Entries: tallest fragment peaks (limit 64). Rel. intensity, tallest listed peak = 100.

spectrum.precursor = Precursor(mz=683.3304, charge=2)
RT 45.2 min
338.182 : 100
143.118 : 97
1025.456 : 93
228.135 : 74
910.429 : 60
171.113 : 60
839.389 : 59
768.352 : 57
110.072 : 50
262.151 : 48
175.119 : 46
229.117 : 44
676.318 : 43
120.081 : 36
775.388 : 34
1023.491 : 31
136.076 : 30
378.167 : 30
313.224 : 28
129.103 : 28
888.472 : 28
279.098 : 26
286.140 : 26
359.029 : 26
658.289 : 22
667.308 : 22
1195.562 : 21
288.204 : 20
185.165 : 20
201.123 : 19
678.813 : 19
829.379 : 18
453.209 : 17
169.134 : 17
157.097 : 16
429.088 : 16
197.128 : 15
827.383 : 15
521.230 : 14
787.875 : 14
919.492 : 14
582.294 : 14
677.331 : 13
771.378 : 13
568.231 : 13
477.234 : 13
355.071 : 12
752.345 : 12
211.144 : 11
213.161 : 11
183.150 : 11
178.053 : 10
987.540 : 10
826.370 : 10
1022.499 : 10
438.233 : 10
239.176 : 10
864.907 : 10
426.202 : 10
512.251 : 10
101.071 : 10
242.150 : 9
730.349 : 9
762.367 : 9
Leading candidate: GLGLDAATVDDYR (90%)
Chemical formula: C58H92N16O22 | Precursor mass error: -8.0 ppm
Matched peaks: y2 338.182 | a2 143.118 | y9 1025.456 | b3 228.135 | y8 910.429 | b2 171.113 | y7 839.389 | y6 768.352 | y1 175.119 | int. LD 229.117 | Y immonium 136.076 | int. DY 279.098 | int. GLD 286.140 | y5 667.308 | y11 1195.562 | int. TV 201.123 | y3 453.209 | b5-H2O 438.233

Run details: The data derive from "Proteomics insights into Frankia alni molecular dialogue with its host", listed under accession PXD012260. Material from Frankia alni ACN14a was analysed. Recorded for this sample: strain: ACN14a. Digestion enzyme: trypsin. Instrument of acquisition: Q Exactive.